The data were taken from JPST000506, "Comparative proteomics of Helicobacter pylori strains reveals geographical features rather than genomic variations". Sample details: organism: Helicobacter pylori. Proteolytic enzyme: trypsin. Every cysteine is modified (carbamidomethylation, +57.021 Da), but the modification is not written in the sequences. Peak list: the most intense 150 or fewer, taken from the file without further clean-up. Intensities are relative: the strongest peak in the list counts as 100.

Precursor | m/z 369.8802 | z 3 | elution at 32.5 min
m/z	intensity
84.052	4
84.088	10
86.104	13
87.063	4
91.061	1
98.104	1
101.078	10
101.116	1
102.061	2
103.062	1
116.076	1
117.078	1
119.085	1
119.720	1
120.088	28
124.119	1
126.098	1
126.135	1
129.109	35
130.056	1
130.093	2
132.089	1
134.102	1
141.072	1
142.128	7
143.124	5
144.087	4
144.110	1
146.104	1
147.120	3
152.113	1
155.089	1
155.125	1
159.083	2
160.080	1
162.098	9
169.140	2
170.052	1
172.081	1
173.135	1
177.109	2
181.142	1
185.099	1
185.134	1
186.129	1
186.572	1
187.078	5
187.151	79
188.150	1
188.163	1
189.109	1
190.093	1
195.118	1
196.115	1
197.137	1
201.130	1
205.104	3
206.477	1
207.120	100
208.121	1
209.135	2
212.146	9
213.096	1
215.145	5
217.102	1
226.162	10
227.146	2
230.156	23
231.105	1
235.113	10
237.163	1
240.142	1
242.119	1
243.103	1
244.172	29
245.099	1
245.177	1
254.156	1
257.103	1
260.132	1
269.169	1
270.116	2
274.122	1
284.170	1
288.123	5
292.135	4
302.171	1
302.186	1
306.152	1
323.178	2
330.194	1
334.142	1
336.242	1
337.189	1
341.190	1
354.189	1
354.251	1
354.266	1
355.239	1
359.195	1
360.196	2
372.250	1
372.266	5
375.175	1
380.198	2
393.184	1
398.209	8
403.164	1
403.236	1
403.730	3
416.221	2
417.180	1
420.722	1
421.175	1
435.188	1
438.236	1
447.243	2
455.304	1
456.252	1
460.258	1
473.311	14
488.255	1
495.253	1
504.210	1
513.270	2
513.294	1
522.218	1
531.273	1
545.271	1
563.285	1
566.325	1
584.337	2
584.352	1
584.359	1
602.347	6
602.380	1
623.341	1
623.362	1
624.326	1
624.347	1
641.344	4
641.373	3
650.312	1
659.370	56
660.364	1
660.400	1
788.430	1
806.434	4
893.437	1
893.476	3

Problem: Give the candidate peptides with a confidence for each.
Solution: TISFGETKPK, probability 0.99

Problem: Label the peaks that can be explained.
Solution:
237.163,y4++
302.171,b3+
330.194,y6++
354.251,y3-H2O+
355.239,y3-NH3+
372.266,y3+
403.730,y7++
438.236,y8-H2O++
447.243,y8++
455.304,y4-H2O+
473.311,y4+
488.255,b5-H2O+
584.337,y5-H2O+
602.347,y5+
641.373,y6-H2O+
659.370,y6+
788.430,y7-H2O+
806.434,y7+
893.476,y8+

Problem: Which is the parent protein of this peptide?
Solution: OmpA family protein (HGK51_05355, A0ABD7CDN8, Helicobacter pylori), residues 153 to 162 (not unique: other genes encoding it, 31).